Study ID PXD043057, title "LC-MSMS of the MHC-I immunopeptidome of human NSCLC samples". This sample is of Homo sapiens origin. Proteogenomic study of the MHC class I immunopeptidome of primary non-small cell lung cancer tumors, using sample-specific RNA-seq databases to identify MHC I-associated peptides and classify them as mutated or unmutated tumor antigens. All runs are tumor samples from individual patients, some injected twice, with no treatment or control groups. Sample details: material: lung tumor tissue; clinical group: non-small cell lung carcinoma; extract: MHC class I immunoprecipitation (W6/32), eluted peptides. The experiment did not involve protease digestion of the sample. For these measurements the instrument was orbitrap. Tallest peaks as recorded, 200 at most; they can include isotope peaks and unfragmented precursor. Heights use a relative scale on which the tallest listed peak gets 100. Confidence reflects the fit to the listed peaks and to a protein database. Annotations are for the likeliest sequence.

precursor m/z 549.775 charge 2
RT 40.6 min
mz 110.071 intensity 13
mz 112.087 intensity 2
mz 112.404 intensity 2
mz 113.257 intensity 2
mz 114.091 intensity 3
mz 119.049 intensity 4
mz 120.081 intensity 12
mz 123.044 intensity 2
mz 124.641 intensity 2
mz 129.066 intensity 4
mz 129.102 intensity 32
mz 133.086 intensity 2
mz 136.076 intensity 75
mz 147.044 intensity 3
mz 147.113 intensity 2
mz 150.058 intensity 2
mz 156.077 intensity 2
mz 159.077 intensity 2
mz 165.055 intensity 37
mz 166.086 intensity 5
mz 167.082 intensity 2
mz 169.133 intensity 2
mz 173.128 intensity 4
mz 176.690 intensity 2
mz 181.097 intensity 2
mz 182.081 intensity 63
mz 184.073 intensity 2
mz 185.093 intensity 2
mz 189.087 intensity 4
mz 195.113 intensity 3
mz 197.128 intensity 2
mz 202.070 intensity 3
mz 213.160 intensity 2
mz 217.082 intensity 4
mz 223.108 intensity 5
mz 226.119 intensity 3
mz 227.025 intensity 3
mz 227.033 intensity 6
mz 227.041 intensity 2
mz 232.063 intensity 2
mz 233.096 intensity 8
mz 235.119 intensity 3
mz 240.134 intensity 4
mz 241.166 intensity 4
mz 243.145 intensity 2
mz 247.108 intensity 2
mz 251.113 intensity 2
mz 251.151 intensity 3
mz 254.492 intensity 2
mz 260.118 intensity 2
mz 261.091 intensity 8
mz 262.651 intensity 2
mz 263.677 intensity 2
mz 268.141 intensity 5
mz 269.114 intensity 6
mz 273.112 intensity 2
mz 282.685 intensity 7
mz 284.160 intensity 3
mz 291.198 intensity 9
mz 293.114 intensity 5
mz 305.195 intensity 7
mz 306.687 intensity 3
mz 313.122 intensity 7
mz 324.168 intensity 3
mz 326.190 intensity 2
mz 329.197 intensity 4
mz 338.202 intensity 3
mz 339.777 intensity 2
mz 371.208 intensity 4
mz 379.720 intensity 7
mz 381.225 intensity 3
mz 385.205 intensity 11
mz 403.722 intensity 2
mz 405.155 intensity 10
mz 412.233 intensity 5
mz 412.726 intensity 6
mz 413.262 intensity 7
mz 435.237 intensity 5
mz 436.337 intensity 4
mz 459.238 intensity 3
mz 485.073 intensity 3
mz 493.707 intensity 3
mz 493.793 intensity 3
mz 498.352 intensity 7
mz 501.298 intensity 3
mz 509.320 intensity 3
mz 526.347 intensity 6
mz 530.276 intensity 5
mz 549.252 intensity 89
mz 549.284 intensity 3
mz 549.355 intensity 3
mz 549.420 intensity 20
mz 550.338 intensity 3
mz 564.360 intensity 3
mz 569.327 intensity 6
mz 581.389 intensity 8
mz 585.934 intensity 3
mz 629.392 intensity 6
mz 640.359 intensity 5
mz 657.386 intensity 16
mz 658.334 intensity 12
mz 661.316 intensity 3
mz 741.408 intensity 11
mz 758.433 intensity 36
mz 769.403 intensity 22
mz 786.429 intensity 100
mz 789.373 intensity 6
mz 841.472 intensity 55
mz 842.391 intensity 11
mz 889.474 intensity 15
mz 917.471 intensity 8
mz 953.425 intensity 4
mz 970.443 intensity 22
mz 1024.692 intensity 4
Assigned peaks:
- 112.087: immonium R-NH3
- 136.076: immonium Y
- 182.081: y1
- 233.096: int. ME-CO
- 240.134: b2-NH3
- 261.091: int. ME
- 263.677: b4 2+
- 313.122: y2
- 329.197: b5 2+
- 385.205: b6-NH3 2+
- 413.262: b3
- 459.238: b7 2+
- 498.352: a4
- 509.320: b4-NH3
- 526.347: b4
- 530.276: int. RLME
- 629.392: a5
- 640.359: b5-NH3
- 657.386: b5
- 758.433: a6
- 769.403: b6-NH3
- 786.429: b6
- 842.391: y6
- 889.474: a7
- 917.471: b7
- 953.425: y7-NH3
- 970.443: y7
Best match: KQRLMEMY (prob. 0.99)
Chemical formula: C47H79N13O13S2; Cleavages seen: 7 of 7; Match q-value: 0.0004; Measured neutral mass: 1097.535 Da; Residues the ladder does not order: none